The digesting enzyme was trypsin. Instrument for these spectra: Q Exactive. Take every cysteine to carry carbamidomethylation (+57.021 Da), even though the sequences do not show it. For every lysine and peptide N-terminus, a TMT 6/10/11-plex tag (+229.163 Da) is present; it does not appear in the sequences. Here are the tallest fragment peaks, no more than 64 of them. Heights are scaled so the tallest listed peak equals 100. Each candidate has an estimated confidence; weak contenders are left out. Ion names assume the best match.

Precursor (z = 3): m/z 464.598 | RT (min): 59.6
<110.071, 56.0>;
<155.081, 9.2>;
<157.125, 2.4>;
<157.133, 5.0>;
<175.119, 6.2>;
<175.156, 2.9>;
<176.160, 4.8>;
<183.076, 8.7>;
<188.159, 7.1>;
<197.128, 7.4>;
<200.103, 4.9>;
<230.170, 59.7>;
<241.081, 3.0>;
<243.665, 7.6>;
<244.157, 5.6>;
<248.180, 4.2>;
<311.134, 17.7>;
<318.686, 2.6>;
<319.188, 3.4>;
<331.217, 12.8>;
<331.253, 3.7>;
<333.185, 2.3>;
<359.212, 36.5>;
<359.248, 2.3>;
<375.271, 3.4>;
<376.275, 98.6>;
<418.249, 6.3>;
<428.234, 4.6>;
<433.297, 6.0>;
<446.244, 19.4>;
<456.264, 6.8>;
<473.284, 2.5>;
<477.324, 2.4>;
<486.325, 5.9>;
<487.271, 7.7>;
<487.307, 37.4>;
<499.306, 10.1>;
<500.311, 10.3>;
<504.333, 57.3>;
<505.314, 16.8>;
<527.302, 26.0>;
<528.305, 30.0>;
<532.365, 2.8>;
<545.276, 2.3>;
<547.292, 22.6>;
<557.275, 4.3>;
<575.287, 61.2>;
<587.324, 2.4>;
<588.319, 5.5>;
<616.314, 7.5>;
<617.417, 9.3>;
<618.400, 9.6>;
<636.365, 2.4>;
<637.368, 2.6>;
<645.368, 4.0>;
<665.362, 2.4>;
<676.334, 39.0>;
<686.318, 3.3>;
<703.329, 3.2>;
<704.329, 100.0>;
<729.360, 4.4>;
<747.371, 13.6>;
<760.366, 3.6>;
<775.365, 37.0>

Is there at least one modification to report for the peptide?
No, none to report.

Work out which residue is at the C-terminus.
K = lysine.

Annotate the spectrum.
{"376.275": "y1", "504.333": "y2", "617.417": "y3", "359.212": "b1", "446.244": "b2", "575.287": "b3", "704.329": "b4", "775.365": "b5", "359.248": "y1-17", "486.325": "y2-18", "487.307": "y2-17", "244.157": "y2-17^2", "428.234": "b2-18", "557.275": "b3-18", "686.318": "b4-18", "331.217": "a1", "418.249": "a2", "547.292": "a3", "676.334": "a4", "747.371": "a5", "230.170": "intact tag"}

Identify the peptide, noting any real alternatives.
ESEEALQK (prob. 0.99)

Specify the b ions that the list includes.
b1, b2, b3, b4 and b5.